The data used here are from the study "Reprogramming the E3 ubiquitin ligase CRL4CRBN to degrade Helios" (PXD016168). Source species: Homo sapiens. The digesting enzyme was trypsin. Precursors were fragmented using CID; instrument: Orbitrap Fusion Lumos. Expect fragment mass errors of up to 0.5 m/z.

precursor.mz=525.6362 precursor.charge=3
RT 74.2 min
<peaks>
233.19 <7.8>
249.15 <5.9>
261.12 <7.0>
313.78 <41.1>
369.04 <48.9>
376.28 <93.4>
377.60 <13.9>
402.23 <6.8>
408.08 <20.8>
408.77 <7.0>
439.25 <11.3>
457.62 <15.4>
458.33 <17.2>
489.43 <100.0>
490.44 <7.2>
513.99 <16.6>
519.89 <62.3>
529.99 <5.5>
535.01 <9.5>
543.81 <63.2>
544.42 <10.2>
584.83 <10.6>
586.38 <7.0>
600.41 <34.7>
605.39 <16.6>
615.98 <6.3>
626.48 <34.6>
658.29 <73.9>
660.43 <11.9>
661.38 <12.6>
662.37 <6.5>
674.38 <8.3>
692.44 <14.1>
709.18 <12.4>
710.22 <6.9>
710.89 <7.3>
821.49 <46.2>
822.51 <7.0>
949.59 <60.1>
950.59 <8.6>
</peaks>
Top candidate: (+229.16)-DIFSEQHLK(+229.16)
Estimated probability: 99%
Runners-up: none found
Mods: a TMT 6/10/11-plex tag on the N-terminus and a TMT 6/10/11-plex tag on K9; Elemental formula: C66[13C]8H117N15[15N]2O20; Share of listed intensity explained: 68%; Source protein: 52 kDa repressor of the inhibitor of the protein kinase (THAP12, O43422); Location: 592-600; Precursor neutral mass: 1573.887 Da; Residues whose order the peaks leave open: none
Annotated peaks: 313.78 is y3^2, 376.28 is y1, 377.60 is y4^2, 402.23 is b5-18^2, 458.33 is b2, 489.43 is y2, 490.44 is y2 iso1, 519.89 is p-18^3, 535.01 is b7-18^2, 543.81 is b7^2, 600.41 is b8^2, 605.39 is b3, 615.98 is y8^2, 626.48 is y3, 674.38 is b4-18, 692.44 is b4, 821.49 is b5, 822.51 is b5 iso1, 949.59 is b6, 950.59 is b6 iso1